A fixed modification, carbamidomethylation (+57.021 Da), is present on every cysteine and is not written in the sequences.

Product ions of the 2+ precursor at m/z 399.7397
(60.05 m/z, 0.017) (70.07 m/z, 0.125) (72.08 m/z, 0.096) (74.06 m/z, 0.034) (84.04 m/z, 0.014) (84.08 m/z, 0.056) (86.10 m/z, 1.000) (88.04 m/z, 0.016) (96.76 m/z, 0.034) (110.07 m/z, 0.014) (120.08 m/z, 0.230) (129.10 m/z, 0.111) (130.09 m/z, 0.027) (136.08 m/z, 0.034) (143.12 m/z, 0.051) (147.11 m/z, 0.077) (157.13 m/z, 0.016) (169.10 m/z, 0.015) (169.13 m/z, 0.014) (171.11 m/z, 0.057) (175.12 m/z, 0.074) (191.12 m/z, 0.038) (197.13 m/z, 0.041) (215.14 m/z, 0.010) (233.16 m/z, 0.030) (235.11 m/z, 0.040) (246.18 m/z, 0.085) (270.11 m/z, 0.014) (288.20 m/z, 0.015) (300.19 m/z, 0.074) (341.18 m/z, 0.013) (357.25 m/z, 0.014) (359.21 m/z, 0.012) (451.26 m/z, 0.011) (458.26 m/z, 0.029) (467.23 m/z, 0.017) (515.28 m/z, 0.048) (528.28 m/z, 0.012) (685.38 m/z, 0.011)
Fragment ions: 70.07: P immonium, 72.08: V immonium, 84.08: K-17 immonium, 86.10: L/I immonium, 88.04: D immonium, 129.10: y1-18, 130.09: y1-17, 143.12: a2, 147.11: y1, 171.11: b2, 246.18: y2, 270.11: int GPD, 458.26: y4, 515.28: y5, 685.38: y7
Top hit: LGLGPDVK
Estimated probability: 99%
Modified residues: none | Formula: C36H63N9O11 | Calculated monoisotopic mass: 797.4647 Da | Mass error: +0.2 ppm | Share of listed intensity explained: 69% | Protein: RCC1-like domain-containing protein (TRIADDRAFT_58118, B3S0X4) | Precursor neutral mass: 797.465 Da | Order taken from the database: P5-D6

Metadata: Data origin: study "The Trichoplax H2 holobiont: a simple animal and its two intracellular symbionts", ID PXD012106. The analysed material came from Trichoplax sp. H2. Sample details: material: whole animals. Peptides were generated by digestion with trypsin. Spectra were acquired by HCD fragmentation; the instrument was Q Exactive.